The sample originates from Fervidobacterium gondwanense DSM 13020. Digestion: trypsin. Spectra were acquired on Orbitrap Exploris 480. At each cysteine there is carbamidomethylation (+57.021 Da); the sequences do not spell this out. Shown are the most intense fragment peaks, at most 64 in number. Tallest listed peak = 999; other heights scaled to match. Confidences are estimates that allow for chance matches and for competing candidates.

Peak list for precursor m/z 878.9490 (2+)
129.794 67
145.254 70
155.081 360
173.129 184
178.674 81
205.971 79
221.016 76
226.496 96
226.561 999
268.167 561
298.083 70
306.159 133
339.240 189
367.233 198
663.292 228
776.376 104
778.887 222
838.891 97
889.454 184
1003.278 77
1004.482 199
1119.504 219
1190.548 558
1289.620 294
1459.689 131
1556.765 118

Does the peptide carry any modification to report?
No reportable modification.

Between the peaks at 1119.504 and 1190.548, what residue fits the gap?
A residue mass of 71.037, that of alanine (A), matches the observed gap of 71.044.

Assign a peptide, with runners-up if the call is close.
SIPGLVADDLINQDMR (0.99)

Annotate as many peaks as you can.
y2 = 306.159; y5 = 663.292; y6 = 776.376; y7 = 889.454; y8 = 1004.482; y9 = 1119.504; y10 = 1190.548; y11 = 1289.620; y14 = 1556.765; y14++ = 778.887; a2 = 173.129; int(PG) = 155.081; int(IPG) = 268.167; int(PGLV) = 367.233

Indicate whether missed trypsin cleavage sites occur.
No missed cleavages.

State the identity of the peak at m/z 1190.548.
m/z 1190.548 is y10: the last 10 residues (ADDLINQDMR), charge 1+.

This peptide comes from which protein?
Carbohydrate ABC transporter substrate-binding protein, CUT1 family (SAMN02745226_00441, A0A1M7S4G9), residues 225 to 240.

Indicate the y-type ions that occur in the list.
y2, y5, y6, y7, y8, y9, y10, y11 and y14.